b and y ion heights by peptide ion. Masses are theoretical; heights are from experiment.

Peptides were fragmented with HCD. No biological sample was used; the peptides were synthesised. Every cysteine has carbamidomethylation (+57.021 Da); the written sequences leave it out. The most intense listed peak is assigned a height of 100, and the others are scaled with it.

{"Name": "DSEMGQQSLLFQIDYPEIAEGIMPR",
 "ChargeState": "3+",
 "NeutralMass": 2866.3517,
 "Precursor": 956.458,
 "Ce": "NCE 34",
 "masses": [175.119,203.066,272.172,332.109,403.212,463.149,516.296,520.171,556.792,573.318,638.324,648.229,702.360,773.397,776.288,863.320,886.482,976.404,1015.524,1089.488,1112.577,1275.640,1364.615,1390.667,1503.751,1631.810,1778.878],
 "heights": [8,3,17,12,12,3,2,2,7,28,2,4,17,32,4,4,25,5,14,6,100,21,1,26,11,2,2],
 "assignment": ["y1","b2","y2","b3","y3","b4","y4","b5","y10^2+","y5","y11^2+","b6","y6","y7","b7","b8","y8","b9","y9","b10","y10","y11","b12","y12","y13","y14","y15"]}

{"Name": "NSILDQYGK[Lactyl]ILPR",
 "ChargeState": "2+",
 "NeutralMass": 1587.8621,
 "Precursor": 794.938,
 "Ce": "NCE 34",
 "masses": [175.119,202.082,272.172,315.166,385.256,755.477,918.541,1046.599,1161.626,1274.710],
 "heights": [100,11,19,24,12,11,15,25,24,27],
 "assignment": ["y1","b2","y2","b3","y3","y6","y7","y8","y9","y10"]}

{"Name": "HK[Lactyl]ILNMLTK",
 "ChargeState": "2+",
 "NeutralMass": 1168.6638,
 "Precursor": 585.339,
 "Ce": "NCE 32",
 "masses": [147.113,248.160,338.182,339.700,361.245,405.221,451.266,492.285,512.286,516.810,564.350,606.328,678.393,719.412,809.434,832.496,922.518,1023.566,1032.612],
 "heights": [100,39,33,6,6,8,24,16,17,4,9,18,15,12,29,50,7,3,28],
 "assignment": ["y1","y2","b2","b5^2+","y3","b6^2+","b3","y4","b8^2+","y8^2+","b4","y5","b5","y6","b6","y7","b7","b8","y8"]}

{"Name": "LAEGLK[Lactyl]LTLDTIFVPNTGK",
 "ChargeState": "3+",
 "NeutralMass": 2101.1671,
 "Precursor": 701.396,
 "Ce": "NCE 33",
 "masses": [147.113,185.128,204.134,258.642,305.182,308.177,314.171,371.193,419.225,484.277,516.278,615.346,684.393,762.414,797.477,875.499,898.524,976.546,1011.608,1091.573,1126.635,1204.657,1227.683],
 "heights": [3,9,3,3,11,1,3,4,4,7,100,15,12,42,7,5,4,3,3,4,2,2,3],
 "assignment": ["y1","b2","y2","y5^2+","y3","y6^2+","b3","b4","y4","b5","y5","y6","b6","y7","b7","y8","b8","y9","b9","y10","b10","y11","b11"]}

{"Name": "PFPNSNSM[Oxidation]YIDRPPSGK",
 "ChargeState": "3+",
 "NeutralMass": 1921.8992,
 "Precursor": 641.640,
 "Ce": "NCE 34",
 "masses": [147.113,204.134,245.128,321.190,435.246,485.272,516.777,633.811,641.373,690.832,734.348,756.400,791.370,839.896,869.484,1032.547,1179.583,1266.615,1380.658,1467.690],
 "heights": [38,7,64,9,6,52,7,15,44,13,35,88,32,100,57,67,12,17,8,14],
 "assignment": ["y1","y2","b2","y6^2+","y8^2+","y5","y9^2+","y11^2+","y6","y12^2+","y13^2+","y7","y14^2+","y15^2+","y8","y9","y10","y11","y12","y13"]}